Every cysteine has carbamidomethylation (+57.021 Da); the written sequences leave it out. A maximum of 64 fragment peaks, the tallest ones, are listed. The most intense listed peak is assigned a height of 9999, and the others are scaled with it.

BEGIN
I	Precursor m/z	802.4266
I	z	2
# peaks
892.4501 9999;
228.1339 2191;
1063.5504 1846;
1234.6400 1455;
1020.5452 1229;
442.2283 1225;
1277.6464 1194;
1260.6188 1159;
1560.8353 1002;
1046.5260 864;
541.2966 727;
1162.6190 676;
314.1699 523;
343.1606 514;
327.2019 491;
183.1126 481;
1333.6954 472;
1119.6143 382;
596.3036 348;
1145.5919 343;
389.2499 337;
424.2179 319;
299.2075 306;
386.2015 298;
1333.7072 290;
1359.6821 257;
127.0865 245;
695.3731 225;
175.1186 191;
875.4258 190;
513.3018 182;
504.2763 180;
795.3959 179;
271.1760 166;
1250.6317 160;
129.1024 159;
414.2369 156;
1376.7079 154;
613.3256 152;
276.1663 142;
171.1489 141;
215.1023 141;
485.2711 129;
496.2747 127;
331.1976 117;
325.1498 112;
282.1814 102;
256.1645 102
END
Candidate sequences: {"GAVVDVK(+43.01)PQYDITR": 0.90}
Calculated monoisotopic mass: 1602.8366 Da
Precursor mass error: +1.3 ppm
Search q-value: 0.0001
Source protein: Skp-like protein (PA3647, Q9HXY5)
Species: Pseudomonas aeruginosa
Ion assignments:
mz,ion
175.1186,y1
276.1663,y2
389.2499,y3
504.2763,y4
795.3959,y6
892.4501,y7
1063.5504,y8
1162.6190,y9
1277.6464,y10
1376.7079,y11
228.1339,b3
327.2019,b4
442.2283,b5
541.2966,b6
875.4258,y7-NH3
1046.5260,y8-NH3
1145.5919,y9-NH3
1260.6188,y10-NH3
1359.6821,y11-NH3
424.2179,b5-H2O
695.3731,b7-NH3
299.2075,a4
414.2369,a5
513.3018,a6
215.1023,VD internal
271.1760,VK(+43.01) internal
314.1699,VVD internal
386.2015,DVK(+43.01) internal
485.2711,VDVK(+43.01) internal

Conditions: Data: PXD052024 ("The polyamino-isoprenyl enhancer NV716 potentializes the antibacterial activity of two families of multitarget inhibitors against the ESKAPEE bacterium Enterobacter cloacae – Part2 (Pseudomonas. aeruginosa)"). Taxon: Pseudomonas aeruginosa BWHPSA046. Sample conditions: strain: PAO1; material: total cell lysate; extract: streptavidin enrichment of desthiobiotin-clicked proteins. Enzyme used for proteolysis: trypsin. The mass spectrometer used for acquisition was Q Exactive Plus. Peaks come from MaxQuant's processed lists, in which most multiply charged fragments are given as 1+.